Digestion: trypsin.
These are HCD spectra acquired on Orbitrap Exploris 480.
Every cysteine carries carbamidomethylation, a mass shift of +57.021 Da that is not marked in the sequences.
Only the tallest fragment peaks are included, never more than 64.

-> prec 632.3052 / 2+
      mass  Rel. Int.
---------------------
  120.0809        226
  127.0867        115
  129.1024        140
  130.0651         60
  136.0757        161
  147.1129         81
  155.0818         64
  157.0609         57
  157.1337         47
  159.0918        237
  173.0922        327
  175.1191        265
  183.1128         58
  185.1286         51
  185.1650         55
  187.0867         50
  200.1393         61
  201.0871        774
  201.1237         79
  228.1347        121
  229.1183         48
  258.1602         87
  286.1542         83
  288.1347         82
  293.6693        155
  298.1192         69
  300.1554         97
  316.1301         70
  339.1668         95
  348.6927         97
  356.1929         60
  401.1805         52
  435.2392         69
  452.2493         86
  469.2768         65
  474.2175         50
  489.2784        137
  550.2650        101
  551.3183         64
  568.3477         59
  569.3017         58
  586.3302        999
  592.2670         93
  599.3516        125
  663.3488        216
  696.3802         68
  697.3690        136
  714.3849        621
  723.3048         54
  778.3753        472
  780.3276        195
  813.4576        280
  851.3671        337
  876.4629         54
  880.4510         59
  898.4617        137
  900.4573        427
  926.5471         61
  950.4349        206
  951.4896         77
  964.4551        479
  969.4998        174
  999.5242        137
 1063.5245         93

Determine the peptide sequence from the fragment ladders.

The neutral mass of the precursor (m/z 632.3052, 2+) is 1262.596 Da.

We read the y series from the C-terminus, starting from water plus a proton (19.018):
y1 175.1191: +156.1013 = R
y3 435.2392: +260.1201 = possibly L/I + M(+15.99), or P + Y
y4 550.2650: +115.0258 = D
y5 663.3488: +113.0838 = L/I
y6 778.3753: +115.0265 = D
y7 964.4551: +186.0798 = W
y8 1063.5245: +99.0694 = V
Step from the last y ion to MH+: 200.08 = possibly A + E

b series, read from the N-terminus, starting from a proton (1.007):
b2 201.0871: +200.0798 = possibly A + E
b3 300.1554: +99.0683 = V

Combined: [200.0798 Da]VWDLD[260.1201 Da]R. These steps give only the mass of each gap. Mass does not tell L from I, so L stands for either.

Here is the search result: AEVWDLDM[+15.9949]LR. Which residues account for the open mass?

200.0798: AE, 200.080 by calculation
260.1201: M[+15.9949]L, 260.119 by calculation
Whole peptide: calculated 1262.597 Da, measured 1262.596.

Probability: 99%
Assignments:
159.0918: immonium W
173.0922: a2
175.1191: y1
201.0871: b2
300.1554: b3
401.1805: int. VWD
435.2392: y3
474.2175: y7-NH3^2
550.2650: y4
599.3516: y5-CH4SO
663.3488: y5
778.3753: y6
900.4573: y7-CH4SO
964.4551: y7
999.5242: y8-CH4SO
1063.5245: y8